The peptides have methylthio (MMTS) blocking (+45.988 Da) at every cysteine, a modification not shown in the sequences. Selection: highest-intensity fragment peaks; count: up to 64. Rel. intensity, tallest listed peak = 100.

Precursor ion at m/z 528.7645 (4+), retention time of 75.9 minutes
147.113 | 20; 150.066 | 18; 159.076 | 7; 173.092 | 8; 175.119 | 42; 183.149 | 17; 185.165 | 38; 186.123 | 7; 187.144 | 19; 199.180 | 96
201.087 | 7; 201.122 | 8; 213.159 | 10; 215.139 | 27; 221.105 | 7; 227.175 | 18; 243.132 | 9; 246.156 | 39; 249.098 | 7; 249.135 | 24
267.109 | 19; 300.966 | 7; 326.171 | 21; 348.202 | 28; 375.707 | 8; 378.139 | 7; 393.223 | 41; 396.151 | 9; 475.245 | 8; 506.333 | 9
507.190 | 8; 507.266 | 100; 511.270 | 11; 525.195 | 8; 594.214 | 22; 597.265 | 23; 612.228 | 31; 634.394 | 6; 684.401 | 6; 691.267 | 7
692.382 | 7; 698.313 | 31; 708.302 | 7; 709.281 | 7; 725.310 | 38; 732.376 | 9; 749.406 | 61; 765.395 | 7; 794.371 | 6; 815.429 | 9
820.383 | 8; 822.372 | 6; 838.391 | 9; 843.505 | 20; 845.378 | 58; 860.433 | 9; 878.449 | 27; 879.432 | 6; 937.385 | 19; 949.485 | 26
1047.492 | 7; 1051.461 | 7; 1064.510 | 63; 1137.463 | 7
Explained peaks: 173.092 (int. AE-CO); 175.119 (y1); 199.180 (a2); 201.087 (int. AE); 215.139 (int. IE-CO); 227.175 (b2); 243.132 (int. IE); 246.156 (y2); 249.098 (int. EH-H2O); 267.109 (int. EH); 326.171 (int. PID); 378.139 (int. EEH-H2O); 393.223 (y3); 396.151 (int. EEH); 475.245 (y7 2+); 507.266 (y4); 525.195 (int. EEHE); 732.376 (y5-NH3); 749.406 (y5); 820.383 (b7-H2O); 838.391 (b7); 860.433 (y6-H2O); 878.449 (y6); 949.485 (y7); 1047.492 (y8-NH3); 1064.510 (y8)
Leading candidate: IIEEHESPIDAEK(gg)NFAR
Match confidence: 90%
PTMs: a diglycine remnant of ubiquitin on K13; Chemical formula: C91H142N26O32; Error: +0.3 ppm; Matched intensity: 54%; Cleavages seen: 10 of 16; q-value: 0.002; Protein match: Cell membrane protein YLR413W (YLR413W, Q06689); Location: 659-675; Precursor neutral mass: 2111.029 Da

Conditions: Biological source: Saccharomyces cerevisiae. Recorded for this sample: material: whole cell lysate, affinity pulldown eluate; medium: YPD; time: mid-exponential phase. Proteolysis was carried out with trypsin. The measurements were made on Q Exactive.